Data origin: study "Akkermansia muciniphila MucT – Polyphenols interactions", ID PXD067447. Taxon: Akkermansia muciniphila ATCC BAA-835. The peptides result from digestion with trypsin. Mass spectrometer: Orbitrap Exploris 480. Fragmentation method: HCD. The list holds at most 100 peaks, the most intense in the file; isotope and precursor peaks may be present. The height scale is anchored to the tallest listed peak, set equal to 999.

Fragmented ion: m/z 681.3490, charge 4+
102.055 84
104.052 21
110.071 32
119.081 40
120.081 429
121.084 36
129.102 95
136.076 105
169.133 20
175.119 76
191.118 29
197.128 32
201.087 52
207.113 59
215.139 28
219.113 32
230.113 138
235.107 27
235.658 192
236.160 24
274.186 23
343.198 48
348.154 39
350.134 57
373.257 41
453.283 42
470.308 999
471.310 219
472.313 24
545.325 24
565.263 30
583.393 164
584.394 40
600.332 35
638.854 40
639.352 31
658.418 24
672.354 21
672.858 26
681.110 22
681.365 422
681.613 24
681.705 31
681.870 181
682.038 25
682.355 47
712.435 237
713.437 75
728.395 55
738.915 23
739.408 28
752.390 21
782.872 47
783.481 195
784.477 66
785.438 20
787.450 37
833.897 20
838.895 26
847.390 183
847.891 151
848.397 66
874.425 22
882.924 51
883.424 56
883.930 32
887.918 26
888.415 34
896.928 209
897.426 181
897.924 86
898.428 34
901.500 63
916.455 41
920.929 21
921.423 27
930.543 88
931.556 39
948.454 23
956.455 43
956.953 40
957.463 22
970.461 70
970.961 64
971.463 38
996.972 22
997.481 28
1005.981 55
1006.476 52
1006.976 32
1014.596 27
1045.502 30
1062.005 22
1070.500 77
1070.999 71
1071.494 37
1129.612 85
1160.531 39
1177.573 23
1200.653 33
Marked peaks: y1 +R (175.119) | y2 +V (274.186) | y3 +V (373.257) | y4 +P (470.308) | y4++ (235.658) | y5 +I (583.393) | y6 +E (712.435) | y7 +A (783.481) | y8 +F (930.543) | b2 +TQ (230.113) | b3 +L (343.198) | b5 +KE (600.332) | b6 +Q (728.395) | b8 +GM (916.455) | b9 +E (1045.502) | b10 +D (1160.531) | b13++ +KFE (782.872) | b14++ +E (847.390) | b14+++ (565.263) | b15++ +V (896.928) | b16++ +F (970.461) | b17++ +A (1005.981) | b18++ +E (1070.500) | b4-H2O (453.283) | b15-H2O++ (887.918) | b15-NH3++ (888.415) | b17-H2O++ (996.972) | int(PV-CO) (169.133) | int(FA-CO) (191.118) | int(PV) (197.128) | int(AE) (201.087) | int(FA) (219.113) | int(FAE) (348.154) | immonium E (102.055) | immonium M (104.052) | immonium F (120.081) | immonium F isotope (121.084) | y4++ isotope (236.160) | y4 isotope (471.310) | y4 2nd isotope (472.313) | y5 isotope (584.394) | y6 isotope (713.437) | y7 isotope (784.477) | b14++ isotope (847.891) | b14++ 2nd isotope (848.397) | b15++ isotope (897.426) | b15++ 2nd isotope (897.924) | b15++ 3rd isotope (898.428) | b16++ isotope (970.961) | b16++ 2nd isotope (971.463) | b17-H2O++ isotope (997.481) | b17++ isotope (1006.476) | b17++ 2nd isotope (1006.976) | b18++ isotope (1070.999) | b18++ 2nd isotope (1071.494)
Peptide call: TQLKEQGMEDKFEEVFAEIPVVR
Estimated confidence: 99%
Alternative assignments: nothing close
PTMs: none
Formula: C121H192N30O39S
Calculated monoisotopic mass: 2721.3684 Da
Precursor mass error: -0.5 ppm
Cleavages seen: 17 of 22
Protein match: Methylmalonyl-CoA carboxytransferase (Amuc_2034, B2UP73)
Protein positions: 307-329
Measured neutral mass: 2721.367 Da